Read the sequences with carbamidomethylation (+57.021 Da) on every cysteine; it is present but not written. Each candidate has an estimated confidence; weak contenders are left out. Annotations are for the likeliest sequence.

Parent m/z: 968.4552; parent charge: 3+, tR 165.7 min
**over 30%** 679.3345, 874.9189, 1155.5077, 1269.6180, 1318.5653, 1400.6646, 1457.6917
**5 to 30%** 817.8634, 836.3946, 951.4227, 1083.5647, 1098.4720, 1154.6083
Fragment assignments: 817.8634 [y15++]; 836.3946 [y8+]; 874.9189 [b16++]; 951.4227 [y9+]; 1083.5647 [b10+]; 1098.4720 [y10+]; 1154.6083 [b11+]; 1155.5077 [y11+]; 1269.6180 [b12+]; 1318.5653 [y12+]; 1400.6646 [b13+]; 1457.6917 [b14+]
Rank 1: GSIPVRNDMLADMGKYGFDACAQTSAK, 90%
Modified residues: only the fixed ones; Calculated mass: 2902.3412 Da; Mass error: +0.9 ppm; Matched intensity: 94%; Bond coverage: 10 of 26; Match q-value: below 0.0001; Order taken from the database: G1-L10, A20-K27

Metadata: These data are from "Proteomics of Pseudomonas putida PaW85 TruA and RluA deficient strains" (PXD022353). Biological source: Pseudomonas putida KT2440. Conditions of this sample: strain: PaW85 (KT2440 isogenic); material: whole cells; genotype: rluA deletion; medium: M9 glucose + casamino acids; time: mid-log phase. The proteins had been digested by trypsin. Analysis was carried out on LTQ Orbitrap XL.